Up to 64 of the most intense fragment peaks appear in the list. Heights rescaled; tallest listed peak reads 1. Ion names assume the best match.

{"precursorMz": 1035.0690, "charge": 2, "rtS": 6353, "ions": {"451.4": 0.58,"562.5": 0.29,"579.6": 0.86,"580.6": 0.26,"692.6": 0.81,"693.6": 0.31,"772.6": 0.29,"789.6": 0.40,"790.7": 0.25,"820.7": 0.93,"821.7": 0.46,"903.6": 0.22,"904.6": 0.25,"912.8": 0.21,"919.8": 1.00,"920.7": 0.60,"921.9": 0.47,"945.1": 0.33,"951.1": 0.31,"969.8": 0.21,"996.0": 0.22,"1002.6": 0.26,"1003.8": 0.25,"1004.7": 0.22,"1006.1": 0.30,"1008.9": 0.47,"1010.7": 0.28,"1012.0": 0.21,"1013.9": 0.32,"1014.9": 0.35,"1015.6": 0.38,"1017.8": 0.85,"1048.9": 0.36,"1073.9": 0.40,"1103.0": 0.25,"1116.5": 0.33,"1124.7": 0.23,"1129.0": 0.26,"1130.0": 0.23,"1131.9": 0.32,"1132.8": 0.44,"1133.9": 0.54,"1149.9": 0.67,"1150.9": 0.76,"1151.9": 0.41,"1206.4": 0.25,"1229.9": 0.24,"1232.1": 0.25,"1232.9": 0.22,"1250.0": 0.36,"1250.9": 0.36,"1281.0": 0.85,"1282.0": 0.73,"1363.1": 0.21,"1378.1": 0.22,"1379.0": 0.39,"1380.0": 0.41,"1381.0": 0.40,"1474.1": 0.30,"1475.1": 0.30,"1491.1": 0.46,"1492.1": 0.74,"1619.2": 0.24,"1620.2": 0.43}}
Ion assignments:
y1 +K[TMTpro] 451.4
y2 +Q 579.6
y3 +I 692.6
y4 +Q 820.7
y5 +V 919.8
y6 +E 1048.9
y7 +T 1149.9
y8 +M 1281.0
y9 +V 1380.0
b7 789.6
b10 +MTE 1150.9
b11 +V 1250.0
b12 +Q 1378.1
b13 +I 1491.1
b14 +Q 1619.2
y2-NH3 562.5
y9-NH3 1363.1
y13-H2O^2+ 912.8
b7-NH3 772.6
b8-NH3 903.6
y2 iso1 580.6
y3 iso1 693.6
b7 iso1 790.7
y4 iso1 821.7
b10 iso1 1151.9
y8 iso1 1282.0
y9 iso1 1381.0
Likeliest peptide: NLYEGLVMTEVQIQK[TMTpro]
Assignment confidence: confident, 99%
Modified residues: a TMTpro tag on K15 | Molecular formula: C86[13C]7H154N20[15N]2O28S | Matched intensity: 50% | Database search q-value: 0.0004 | Protein's organism: Homo sapiens | Measured neutral mass: 2068.123 Da | Order not shown by the fragments: N1-L6

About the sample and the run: Sample species: Homo sapiens. Recorded for this sample: strain: Ramos; material: cells. The protease used was trypsin. Fragmentation technique: CID. Fragment tolerance: 0.5 m/z.